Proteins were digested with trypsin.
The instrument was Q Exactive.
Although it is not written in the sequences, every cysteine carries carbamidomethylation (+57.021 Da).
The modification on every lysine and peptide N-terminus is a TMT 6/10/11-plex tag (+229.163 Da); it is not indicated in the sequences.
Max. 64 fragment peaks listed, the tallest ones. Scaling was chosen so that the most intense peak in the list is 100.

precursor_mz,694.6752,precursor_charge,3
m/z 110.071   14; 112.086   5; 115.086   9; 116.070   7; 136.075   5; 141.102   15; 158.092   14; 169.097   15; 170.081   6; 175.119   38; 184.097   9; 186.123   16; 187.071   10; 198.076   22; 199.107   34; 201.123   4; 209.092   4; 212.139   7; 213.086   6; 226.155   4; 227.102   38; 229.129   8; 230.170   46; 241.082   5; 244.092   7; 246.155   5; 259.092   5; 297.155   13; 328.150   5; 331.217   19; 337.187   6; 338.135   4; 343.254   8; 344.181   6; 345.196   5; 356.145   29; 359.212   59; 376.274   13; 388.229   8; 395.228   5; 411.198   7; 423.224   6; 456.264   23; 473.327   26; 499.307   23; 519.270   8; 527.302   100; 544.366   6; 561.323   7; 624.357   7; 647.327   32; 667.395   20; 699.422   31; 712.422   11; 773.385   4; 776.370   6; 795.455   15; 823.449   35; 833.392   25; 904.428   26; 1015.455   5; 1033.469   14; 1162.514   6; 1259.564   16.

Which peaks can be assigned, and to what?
{"112.09": "R-NH3 immonium", "141.10": "internal-PA-CO", "158.09": "y1-NH3", "169.10": "internal-PA", "175.12": "y1", "187.07": "internal-GE", "199.11": "internal-PE-CO", "209.09": "internal-PE-H2O", "227.10": "internal-PE", "229.13": "y2-NH3", "230.17": "tag ion", "241.08": "internal-EE-H2O", "244.09": "internal-GEG", "246.16": "y2", "259.09": "internal-EE", "297.16": "internal-PAQ", "331.22": "a1", "337.19": "internal-PAPA", "338.14": "internal-PEE-H2O", "356.15": "internal-PEE", "359.21": "b1", "388.23": "y4", "456.26": "b2", "499.31": "a3", "519.27": "y5", "527.30": "b3", "624.36": "b4", "647.33": "y7", "776.37": "y8", "795.46": "a6", "823.45": "b6", "833.39": "y9", "904.43": "y10", "1015.46": "y11-H2O", "1033.47": "y11", "1162.51": "y12", "1259.56": "y13"}

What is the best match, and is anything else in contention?
- EPAPAQPEEAGEGAMAAAR (99%)

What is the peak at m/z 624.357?
m/z 624.357, ion b4, the first 4 residues (EPAP), charge 1+.

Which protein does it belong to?
EP300-interacting inhibitor of differentiation 2 (EID2, Q8N6I1), residues 33 to 51.

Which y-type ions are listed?
y1, y2, y4, y5, y7, y8, y9, y10, y11, y12 and y13.